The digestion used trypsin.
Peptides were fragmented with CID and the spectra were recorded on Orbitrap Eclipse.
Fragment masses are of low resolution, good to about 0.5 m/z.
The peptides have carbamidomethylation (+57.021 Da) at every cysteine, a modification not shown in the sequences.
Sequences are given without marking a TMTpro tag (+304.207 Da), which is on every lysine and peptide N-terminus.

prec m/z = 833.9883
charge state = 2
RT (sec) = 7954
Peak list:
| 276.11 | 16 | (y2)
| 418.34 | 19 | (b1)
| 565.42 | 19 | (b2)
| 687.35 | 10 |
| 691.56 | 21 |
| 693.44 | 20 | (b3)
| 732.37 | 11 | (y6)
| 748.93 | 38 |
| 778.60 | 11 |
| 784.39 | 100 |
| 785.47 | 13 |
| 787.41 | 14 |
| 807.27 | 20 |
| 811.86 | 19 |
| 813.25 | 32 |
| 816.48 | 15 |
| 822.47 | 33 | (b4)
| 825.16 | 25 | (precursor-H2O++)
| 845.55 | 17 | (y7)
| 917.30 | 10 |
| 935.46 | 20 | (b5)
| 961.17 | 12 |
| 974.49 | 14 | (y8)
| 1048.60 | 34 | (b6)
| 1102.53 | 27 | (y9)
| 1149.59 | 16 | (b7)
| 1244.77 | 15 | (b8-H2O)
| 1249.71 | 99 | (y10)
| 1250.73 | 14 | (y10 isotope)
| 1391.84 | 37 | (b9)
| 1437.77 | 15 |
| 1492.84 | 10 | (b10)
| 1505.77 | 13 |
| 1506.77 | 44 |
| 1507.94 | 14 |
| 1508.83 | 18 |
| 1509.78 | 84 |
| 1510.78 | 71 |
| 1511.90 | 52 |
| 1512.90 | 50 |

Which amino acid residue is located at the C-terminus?
R, that is, arginine.

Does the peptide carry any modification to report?
No modification to report.

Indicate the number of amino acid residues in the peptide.
It has 11 residues.

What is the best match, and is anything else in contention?
#1 LFQELLTLETR - 0.99